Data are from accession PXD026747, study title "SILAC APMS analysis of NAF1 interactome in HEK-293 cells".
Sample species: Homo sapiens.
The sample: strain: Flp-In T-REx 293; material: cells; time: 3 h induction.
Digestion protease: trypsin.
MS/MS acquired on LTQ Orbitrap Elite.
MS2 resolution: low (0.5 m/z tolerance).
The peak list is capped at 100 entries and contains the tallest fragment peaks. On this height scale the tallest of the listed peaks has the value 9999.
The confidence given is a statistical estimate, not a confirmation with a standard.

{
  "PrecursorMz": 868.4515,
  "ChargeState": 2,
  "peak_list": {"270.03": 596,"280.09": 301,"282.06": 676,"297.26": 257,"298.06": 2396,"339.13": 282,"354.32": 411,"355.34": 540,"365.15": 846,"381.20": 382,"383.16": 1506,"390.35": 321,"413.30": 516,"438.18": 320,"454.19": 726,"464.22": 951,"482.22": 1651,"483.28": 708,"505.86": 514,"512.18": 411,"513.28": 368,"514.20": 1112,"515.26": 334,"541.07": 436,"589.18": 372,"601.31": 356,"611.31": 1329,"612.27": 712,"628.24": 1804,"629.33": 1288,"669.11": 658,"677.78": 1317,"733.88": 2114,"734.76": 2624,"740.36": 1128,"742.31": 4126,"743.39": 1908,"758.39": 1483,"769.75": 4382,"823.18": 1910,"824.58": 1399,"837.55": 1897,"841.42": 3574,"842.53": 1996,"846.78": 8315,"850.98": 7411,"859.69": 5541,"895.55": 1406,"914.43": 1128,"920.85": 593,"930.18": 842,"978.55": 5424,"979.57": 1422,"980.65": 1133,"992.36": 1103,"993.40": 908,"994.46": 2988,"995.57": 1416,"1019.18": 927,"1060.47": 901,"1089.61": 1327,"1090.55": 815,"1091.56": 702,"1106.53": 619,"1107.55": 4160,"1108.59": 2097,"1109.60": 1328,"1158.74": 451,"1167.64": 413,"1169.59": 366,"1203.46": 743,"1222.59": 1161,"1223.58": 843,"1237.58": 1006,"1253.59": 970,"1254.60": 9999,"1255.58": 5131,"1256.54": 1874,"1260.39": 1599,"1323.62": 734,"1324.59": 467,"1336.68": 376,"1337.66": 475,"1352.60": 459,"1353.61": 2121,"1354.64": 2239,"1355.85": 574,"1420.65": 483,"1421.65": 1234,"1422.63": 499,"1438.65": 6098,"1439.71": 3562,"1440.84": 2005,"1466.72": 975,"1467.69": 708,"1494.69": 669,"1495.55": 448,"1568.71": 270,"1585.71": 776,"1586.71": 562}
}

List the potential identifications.
- TPALVFEHVNNTDFK(+4) [near certain, 99%]

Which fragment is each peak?
y10 = 1254.60, b13 = 1438.65, prec-H2O++ = 859.69, y8 = 978.55, y10 iso1 = 1255.58, y13++ = 769.75, y9 = 1107.55, y6 = 742.31, y7 = 841.42, b13 iso1 = 1439.71, b9 = 994.46, y2 = 298.06, y11 iso1 = 1354.64, y11 = 1353.61, y12++ = 733.88, b10 = 1108.59, y7 iso1 = 842.53, y6 iso1 = 743.39, y5 = 628.24, b5 = 482.22, b4 = 383.16, b7 = 758.39, y8 iso1 = 979.57, b9 iso1 = 995.57, b8 = 895.55, b6-H2O or y5-NH3 = 611.31, b10 iso1 = 1109.60, y11++ = 677.78, b6 = 629.33, b13-NH3 = 1421.65, b11 = 1222.59, b7-H2O = 740.36, y4 = 514.20, y10-NH3 = 1237.58, y12 = 1466.72, b5-H2O = 464.22, b4-H2O = 365.15, b11 iso1 = 1223.58, b14 = 1585.71, b12 = 1323.62, a5 = 454.19, b5 iso1 = 483.28, y12 iso1 = 1467.69, b3 = 270.03, b14 iso1 = 1586.71, a4 = 355.34, y3 = 413.30, b13-NH3 iso1 = 1422.63, b13-H2O = 1420.65, b12 iso1 = 1324.59, y11-NH3 = 1336.68, a6 = 601.31, y4 iso1 = 515.26, y2-H2O = 280.09, b14-NH3 = 1568.71